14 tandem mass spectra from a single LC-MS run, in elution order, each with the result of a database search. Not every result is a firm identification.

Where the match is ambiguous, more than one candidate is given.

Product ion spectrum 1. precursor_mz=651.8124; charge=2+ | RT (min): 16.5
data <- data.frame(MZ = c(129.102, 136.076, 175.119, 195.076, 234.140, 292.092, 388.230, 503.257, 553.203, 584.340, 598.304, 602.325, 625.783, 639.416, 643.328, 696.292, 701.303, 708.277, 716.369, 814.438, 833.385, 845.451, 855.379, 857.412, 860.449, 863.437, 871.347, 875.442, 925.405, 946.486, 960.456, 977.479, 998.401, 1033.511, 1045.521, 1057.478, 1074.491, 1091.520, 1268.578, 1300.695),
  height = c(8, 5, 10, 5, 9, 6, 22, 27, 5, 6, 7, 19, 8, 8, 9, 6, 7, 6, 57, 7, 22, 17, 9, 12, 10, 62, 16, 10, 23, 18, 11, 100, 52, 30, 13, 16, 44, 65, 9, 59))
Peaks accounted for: 175.119 -> y1 +R, 388.230 -> y3 +NV, 503.257 -> y4 +D, 602.325 -> y5 +V, 716.369 -> y6 +N, 863.437 -> y7 +F, 977.479 -> y8 +N, 1091.520 -> y9 +N, 701.303 -> b6, 960.456 -> y8-NH3, 1074.491 -> y9-NH3, 195.076 -> b2-NH3
Match: NPNNFNVDNVR
Match confidence: 99%
Close rivals: none close
Molecular formula: C54H83N19O19; Calculated mass: 1301.6113 Da; Mass error: -0.8 ppm; Matched intensity: 51%; Precursor neutral mass: 1301.610 Da; Residues whose order the peaks leave open: N1-P2, N9-V10

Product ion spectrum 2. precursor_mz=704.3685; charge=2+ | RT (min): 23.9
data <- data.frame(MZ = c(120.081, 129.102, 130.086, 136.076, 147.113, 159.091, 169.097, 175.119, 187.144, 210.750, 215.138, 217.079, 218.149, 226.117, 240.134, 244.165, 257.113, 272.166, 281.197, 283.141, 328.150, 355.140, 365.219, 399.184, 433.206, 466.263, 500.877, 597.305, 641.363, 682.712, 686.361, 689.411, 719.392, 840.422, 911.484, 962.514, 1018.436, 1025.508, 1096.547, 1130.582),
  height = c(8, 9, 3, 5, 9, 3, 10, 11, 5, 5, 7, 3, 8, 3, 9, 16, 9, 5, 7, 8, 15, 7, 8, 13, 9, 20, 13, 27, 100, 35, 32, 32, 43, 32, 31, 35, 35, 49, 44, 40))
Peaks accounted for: 147.113 -> y1 +K, 218.149 -> y2 +A, 365.219 -> y3 +F, 466.263 -> y4 +T, 840.422 -> y7 +M[+15.9949]NI, 1025.508 -> y9 +NA, 1096.547 -> y10 +A, 597.305 -> y11^2 +P, 215.138 -> b2 +IT, 129.102 -> y1-H2O, 130.086 -> y1-NH3, 187.144 -> a2, 283.141 -> int(PAN), 120.081 -> Imm-F
Match: ITPANAM[+15.9949]NITFAK
Match confidence: 99%
Close rivals: none close
Molecular formula: C62H102N16O19S; Calculated mass: 1406.7228 Da; Mass error: -0.2 ppm; Matched intensity: 31%; Precursor neutral mass: 1406.722 Da; Residues whose order the peaks leave open: I1-T2, N5-A6, M7-I9

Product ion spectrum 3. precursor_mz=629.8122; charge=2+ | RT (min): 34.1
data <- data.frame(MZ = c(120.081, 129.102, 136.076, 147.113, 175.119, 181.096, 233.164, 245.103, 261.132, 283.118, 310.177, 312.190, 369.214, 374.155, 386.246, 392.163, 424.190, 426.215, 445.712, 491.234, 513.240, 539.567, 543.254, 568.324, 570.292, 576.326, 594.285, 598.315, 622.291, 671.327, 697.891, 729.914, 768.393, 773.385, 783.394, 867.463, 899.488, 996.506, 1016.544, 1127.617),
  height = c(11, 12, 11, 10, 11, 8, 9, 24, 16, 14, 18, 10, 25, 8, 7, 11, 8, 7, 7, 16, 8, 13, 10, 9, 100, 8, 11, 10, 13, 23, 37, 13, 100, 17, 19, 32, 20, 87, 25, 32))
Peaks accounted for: 147.113 -> y1 +K, 310.177 -> y2 +Y, 570.292 -> y4 +PY, 768.393 -> y6 +PT, 867.463 -> y7 +V, 392.163 -> b3 +M[+15.9949]PF, 491.234 -> b4 +V, 129.102 -> y1-H2O, 996.506 -> y8-H2O, 181.096 -> b2-CH4SO, 374.155 -> b3-H2O, 622.291 -> int(PTPYY), 120.081 -> Imm-F, 136.076 -> Imm-Y
Match: M[+15.9949]PFVPTPYYK
Match confidence: 99%
Close rivals: none close
Molecular formula: C62H87N11O15S; Calculated mass: 1257.6104 Da; Mass error: -0.4 ppm; Matched intensity: 52%; Precursor neutral mass: 1257.610 Da; Residues whose order the peaks leave open: M1-F3, P5-T6, P7-Y8

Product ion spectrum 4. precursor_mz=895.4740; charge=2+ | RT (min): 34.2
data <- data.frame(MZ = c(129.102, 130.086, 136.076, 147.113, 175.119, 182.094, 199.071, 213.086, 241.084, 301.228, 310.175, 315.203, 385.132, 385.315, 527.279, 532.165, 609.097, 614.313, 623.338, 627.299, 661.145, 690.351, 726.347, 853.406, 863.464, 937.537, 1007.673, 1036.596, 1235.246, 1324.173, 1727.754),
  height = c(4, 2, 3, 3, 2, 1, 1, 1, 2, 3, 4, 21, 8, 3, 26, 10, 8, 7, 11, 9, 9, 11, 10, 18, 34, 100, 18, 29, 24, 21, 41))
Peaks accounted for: 147.113 -> y1 +K, 315.203 -> y3 +PA, 527.279 -> y5 +PD, 614.313 -> y6 +S, 937.537 -> y9 +PIL, 1036.596 -> y10 +V, 853.406 -> b7, 129.102 -> y1-H2O, 130.086 -> y1-NH3, 623.338 -> b11-H2O^2, 213.086 -> int(PD), 136.076 -> Imm-Y
Match: KYSEM[+15.9949]VVPILSPDPAK
Match confidence: 90%
Close rivals: none close
Molecular formula: C81H132N18O25S; Calculated mass: 1788.9332 Da; Mass error: +0.2 ppm; Matched intensity: 51%; Precursor neutral mass: 1788.933 Da; Residues whose order the peaks leave open: K1-V6, P8-L10, P12-D13, P14-A15

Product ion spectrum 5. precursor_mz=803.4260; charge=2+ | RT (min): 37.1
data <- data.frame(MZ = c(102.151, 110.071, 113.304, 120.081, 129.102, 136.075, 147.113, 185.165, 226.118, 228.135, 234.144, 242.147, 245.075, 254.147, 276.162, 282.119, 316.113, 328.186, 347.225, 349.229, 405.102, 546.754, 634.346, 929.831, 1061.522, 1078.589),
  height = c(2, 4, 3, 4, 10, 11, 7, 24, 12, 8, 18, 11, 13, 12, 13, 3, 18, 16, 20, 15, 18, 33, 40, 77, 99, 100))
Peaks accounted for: 147.113 -> y1 +K, 234.144 -> y2 +S, 347.225 -> y3 +I, 1078.589 -> y10, 328.186 -> b3 +VLD, 129.102 -> y1-H2O, 185.165 -> a2, 316.113 -> int(DEA), 136.075 -> Imm-Y
Match: VLDEAGGYNVQIISK
Match confidence: 90%
Close rivals: none close
Molecular formula: C71H116N18O24; Calculated mass: 1604.8410 Da; Mass error: -2.2 ppm; Matched intensity: 38%; Precursor neutral mass: 1604.837 Da; Residues whose order the peaks leave open: V1-D3, E4-A5, G6-I12

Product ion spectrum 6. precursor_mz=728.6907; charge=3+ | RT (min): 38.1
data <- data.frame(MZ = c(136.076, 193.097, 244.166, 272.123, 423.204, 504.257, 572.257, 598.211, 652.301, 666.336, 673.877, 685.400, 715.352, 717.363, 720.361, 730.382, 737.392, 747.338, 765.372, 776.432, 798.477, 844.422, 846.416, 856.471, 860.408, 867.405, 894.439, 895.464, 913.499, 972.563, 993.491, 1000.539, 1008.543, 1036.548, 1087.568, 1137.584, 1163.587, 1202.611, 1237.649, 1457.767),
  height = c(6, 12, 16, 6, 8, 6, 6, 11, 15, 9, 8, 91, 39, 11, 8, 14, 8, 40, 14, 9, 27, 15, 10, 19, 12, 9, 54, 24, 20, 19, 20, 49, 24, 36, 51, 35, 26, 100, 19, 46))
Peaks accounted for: 244.166 -> y2 +PK, 737.392 -> y7, 895.464 -> y9 +GT, 1008.543 -> y10 +L, 1137.584 -> y11 +E, 720.361 -> y7-NH3, 193.097 -> a2, 136.076 -> Imm-Y
Match: GYQDEGQGLVELGTAHDAVPK
Match confidence: 90%
Close rivals: none close
Molecular formula: C94H146N26O34; Calculated mass: 2183.0495 Da; Mass error: +0.4 ppm; Matched intensity: 14%; Precursor neutral mass: 2183.050 Da; Residues whose order the peaks leave open: G1-V10, G13-T14, A15-V19, P20-K21

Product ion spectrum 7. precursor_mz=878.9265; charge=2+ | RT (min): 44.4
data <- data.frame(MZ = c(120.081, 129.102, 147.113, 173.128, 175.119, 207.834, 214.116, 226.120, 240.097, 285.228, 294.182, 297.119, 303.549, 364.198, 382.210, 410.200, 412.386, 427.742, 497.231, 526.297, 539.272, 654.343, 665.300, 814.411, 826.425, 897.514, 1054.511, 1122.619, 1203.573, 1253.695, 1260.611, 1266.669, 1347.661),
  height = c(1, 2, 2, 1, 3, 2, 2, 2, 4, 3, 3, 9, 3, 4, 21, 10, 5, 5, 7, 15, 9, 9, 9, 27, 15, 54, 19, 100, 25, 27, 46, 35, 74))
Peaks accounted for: 147.113 -> y1 +K, 526.297 -> y4 +HLE, 1260.611 -> y11, 1347.661 -> y12 +S, 240.097 -> b2 +[-17.0265]-QQ, 297.119 -> b3 +G, 410.200 -> b4 +I, 497.231 -> b5 +S, 129.102 -> y1-H2O, 814.411 -> y15-H2O^2, 382.210 -> a4, 120.081 -> Imm-F
Match: [-17.0265]-QQGISGFTETAQHLEK
Match confidence: 90%
Close rivals: none close
Molecular formula: C76H117N21O27; Calculated mass: 1755.8428 Da; Mass error: -2.5 ppm; Matched intensity: 40%; Precursor neutral mass: 1755.838 Da; Residues whose order the peaks leave open: Q1-Q2, G6-Q12, H13-E15

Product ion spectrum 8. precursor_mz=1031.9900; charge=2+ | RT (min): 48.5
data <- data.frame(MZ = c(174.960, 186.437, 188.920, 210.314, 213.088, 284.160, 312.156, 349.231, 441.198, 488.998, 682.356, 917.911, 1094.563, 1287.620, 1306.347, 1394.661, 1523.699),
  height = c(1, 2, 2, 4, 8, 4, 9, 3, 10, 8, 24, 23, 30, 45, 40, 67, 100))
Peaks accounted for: 682.356 -> y6, 1094.563 -> y10, 1394.661 -> y13 +GDQ, 1523.699 -> y14 +E, 441.198 -> b4, 213.088 -> int(PD), 312.156 -> int(PDV)
Match: DLPDVEGDQANNISTFATR
Match confidence: 90%
Close rivals: none close
Molecular formula: C86H135N25O34; Calculated mass: 2061.9603 Da; Mass error: +2.5 ppm; Matched intensity: 65%; Precursor neutral mass: 2061.965 Da; Residues whose order the peaks leave open: D1-D4, G7-Q9, A10-I13, S14-R19

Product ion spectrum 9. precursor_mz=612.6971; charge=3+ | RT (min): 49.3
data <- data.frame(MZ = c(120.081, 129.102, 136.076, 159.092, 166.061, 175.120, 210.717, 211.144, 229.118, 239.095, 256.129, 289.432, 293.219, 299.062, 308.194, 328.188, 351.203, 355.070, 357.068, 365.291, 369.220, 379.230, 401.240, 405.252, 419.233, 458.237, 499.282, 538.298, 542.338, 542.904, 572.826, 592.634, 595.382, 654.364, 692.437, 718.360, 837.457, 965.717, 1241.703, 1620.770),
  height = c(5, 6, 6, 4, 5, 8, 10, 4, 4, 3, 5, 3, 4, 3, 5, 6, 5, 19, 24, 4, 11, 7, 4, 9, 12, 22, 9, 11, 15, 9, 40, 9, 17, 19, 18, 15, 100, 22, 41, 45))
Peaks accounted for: 175.120 -> y1 +R, 837.457 -> y8, 419.233 -> y8^2, 572.826 -> y11^2 +PPL, 1241.703 -> y12 +P, 211.144 -> b2 +LP, 369.220 -> b4 +AS, 595.382 -> b6 +LL, 692.437 -> b7 +P, 351.203 -> b4-H2O, 256.129 -> int(PAS), 405.252 -> int(LPPP)
Match: LPASLLPPPLPEGGKPPR
Match confidence: 90%
Close rivals: none close
Molecular formula: C86H142N22O22; Calculated mass: 1835.0669 Da; Mass error: +1.4 ppm; Matched intensity: 47%; Precursor neutral mass: 1835.069 Da; Residues whose order the peaks leave open: L1-P2, A3-S4, P8-L10, P11-P17

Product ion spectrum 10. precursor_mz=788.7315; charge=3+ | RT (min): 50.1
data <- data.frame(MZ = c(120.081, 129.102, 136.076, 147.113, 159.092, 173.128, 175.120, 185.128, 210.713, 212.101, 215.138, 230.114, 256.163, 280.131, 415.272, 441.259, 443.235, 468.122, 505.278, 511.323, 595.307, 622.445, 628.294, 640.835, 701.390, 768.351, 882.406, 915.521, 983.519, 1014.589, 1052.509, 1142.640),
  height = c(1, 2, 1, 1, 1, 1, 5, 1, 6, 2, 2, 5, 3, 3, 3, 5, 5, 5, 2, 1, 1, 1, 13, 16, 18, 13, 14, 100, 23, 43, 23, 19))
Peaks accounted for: 175.120 -> y1 +R, 701.390 -> y6, 915.521 -> y8 +TL, 1014.589 -> y9 +V, 1142.640 -> y10 +Q, 230.114 -> b2 +TQ, 212.101 -> b2-H2O, 185.128 -> int(IA), 215.138 -> int(TL), 120.081 -> Imm-F
Match: TQEGFQTAGNSTQVTLNEIAVR
Match confidence: 90%
Close rivals: none close
Molecular formula: C99H162N30O37; Calculated mass: 2363.1717 Da; Mass error: +0.4 ppm; Matched intensity: 58%; Precursor neutral mass: 2363.173 Da; Residues whose order the peaks leave open: T1-Q2, E3-T12, T15-L16, N17-V21

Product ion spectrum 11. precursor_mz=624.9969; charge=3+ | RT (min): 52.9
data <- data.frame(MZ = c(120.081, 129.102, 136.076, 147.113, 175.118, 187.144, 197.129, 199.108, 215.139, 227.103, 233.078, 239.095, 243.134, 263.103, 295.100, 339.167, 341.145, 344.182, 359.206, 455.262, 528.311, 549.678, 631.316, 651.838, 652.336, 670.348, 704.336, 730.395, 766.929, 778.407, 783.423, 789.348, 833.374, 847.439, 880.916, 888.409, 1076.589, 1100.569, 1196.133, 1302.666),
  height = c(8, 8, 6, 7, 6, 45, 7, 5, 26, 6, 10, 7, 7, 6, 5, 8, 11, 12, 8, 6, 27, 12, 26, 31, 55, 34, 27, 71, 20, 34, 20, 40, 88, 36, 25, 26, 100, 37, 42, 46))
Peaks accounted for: 147.113 -> y1 +K, 778.407 -> y6, 1076.589 -> y9 +NAI, 1302.666 -> y11 +PE, 651.838 -> y11^2, 215.139 -> b2 +TL, 344.182 -> b3 +E, 129.102 -> y1-H2O, 197.129 -> b2-H2O, 187.144 -> a2, 341.145 -> int(NPE)
Match: TLEINPENAIM[+15.9949]NELKK
Match confidence: 90%
Close rivals: none close
Molecular formula: C80H137N21O28S; Calculated mass: 1871.9663 Da; Mass error: +1.4 ppm; Matched intensity: 33%; Precursor neutral mass: 1871.969 Da; Residues whose order the peaks leave open: T1-L2, I4-N5, P6-E7, N8-I10, M11-K15

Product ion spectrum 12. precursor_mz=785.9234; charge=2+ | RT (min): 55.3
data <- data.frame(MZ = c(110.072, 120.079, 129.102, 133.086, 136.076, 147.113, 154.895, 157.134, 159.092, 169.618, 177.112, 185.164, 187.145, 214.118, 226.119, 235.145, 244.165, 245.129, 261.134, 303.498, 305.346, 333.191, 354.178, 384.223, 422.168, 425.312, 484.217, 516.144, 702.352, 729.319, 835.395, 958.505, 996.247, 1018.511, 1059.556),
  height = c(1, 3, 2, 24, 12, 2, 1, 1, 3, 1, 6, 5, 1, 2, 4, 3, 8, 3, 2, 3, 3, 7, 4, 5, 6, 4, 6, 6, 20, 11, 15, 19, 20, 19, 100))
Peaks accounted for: 147.113 -> y1 +K, 244.165 -> y2 +P, 702.352 -> y6, 1059.556 -> y9 +PFL, 384.223 -> b4, 129.102 -> y1-H2O, 185.164 -> a2, 226.119 -> int(QP), 245.129 -> int(PF), 120.079 -> Imm-F, 159.092 -> Imm-W
Match: LVGNQPFLGSWQPK
Match confidence: 90%
Close rivals: none close
Molecular formula: C74H111N19O19; Calculated mass: 1569.8304 Da; Mass error: +1.2 ppm; Matched intensity: 47%; Precursor neutral mass: 1569.832 Da; Residues whose order the peaks leave open: L1-N4, P6-L8, G9-Q12

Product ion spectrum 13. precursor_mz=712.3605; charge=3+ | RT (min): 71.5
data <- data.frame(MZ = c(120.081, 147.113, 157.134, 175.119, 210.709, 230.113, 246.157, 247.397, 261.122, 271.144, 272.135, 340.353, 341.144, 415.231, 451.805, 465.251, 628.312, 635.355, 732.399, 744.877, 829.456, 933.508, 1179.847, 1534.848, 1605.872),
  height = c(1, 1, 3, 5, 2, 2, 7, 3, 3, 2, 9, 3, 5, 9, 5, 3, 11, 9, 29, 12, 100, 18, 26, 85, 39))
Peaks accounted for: 175.119 -> y1 +R, 635.355 -> y5, 732.399 -> y6 +P, 829.456 -> y7 +P, 415.231 -> y7^2, 272.135 -> y2-H2O, 628.312 -> y11-H2O^2, 341.144 -> int(PGGE), 120.081 -> Imm-F
Match: TSTIFTPGGESEVPPVFVDR
Match confidence: 60%
Close rivals: other, 40%
Precursor neutral mass: 2134.060 Da

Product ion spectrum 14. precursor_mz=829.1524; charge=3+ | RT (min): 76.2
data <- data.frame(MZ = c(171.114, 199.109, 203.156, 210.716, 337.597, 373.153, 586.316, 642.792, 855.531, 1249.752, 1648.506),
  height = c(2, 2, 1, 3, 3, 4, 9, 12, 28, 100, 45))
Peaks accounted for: 855.531 -> y9, 1249.752 -> y13, 586.316 -> b7, 171.114 -> int(VA), 199.109 -> int(PT)
Match: AALATGTAAPVAVAAPTPVPVAASLGLK
Match confidence: 60%
Close rivals: other, 40%
Precursor neutral mass: 2484.435 Da

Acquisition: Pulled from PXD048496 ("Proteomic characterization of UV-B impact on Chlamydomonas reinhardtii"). Sample: Chlamydomonas reinhardtii. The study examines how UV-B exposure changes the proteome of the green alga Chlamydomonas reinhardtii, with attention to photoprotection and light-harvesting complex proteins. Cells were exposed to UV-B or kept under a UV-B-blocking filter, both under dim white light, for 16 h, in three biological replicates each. Sample details: material: cells, membrane-enriched pellet; treatment: control (UV-B blocked); time: 16 h; medium: High Salt Medium. Cleaved with trypsin. The peptides were measured on Q Exactive HF.